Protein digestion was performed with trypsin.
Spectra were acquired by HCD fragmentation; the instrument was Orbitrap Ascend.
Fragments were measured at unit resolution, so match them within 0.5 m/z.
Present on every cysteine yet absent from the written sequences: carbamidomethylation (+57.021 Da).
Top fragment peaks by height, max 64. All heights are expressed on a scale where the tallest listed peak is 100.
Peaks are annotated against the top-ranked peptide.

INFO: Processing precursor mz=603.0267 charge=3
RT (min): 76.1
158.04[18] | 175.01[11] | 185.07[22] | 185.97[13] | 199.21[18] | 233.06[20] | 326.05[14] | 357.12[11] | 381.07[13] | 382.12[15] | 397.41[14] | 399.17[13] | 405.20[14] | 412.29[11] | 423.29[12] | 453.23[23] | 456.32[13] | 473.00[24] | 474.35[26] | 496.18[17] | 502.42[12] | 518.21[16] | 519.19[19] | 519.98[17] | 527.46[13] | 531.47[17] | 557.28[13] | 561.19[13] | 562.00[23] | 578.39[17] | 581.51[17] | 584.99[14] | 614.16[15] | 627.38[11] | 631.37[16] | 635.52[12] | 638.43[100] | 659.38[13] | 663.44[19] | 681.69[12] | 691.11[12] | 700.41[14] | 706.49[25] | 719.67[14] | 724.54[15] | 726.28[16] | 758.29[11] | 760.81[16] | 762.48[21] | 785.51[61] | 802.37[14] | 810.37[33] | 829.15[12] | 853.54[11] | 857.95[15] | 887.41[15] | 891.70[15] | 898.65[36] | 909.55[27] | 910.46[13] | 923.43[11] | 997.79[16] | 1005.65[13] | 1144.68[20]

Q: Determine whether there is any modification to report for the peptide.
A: Reportable modification: yes; a heavy SILAC label on K5 and a heavy SILAC label on K16.

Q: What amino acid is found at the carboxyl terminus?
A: It is lysine (K).

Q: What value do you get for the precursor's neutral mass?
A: M = (m/z − 1.00728) × 3 = 1806.058 Da.

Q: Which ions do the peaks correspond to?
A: 581.51 y5, 638.43 y6 +G, 785.51 y7 +F, 898.65 y8 +L, 997.79 y9 +V, 1144.68 y10 +F, 663.44 b6, 810.37 b7 +F, 909.55 b8 +V, 614.16 b11++ +LFG, 158.04 a2, 910.46 b8 isotope

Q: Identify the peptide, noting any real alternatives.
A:
- NAIDK[Label:13C(6)15N(2)]LFVLFGAEILK[Label:13C(6)15N(2)] [0.99]

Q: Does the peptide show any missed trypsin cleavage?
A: No.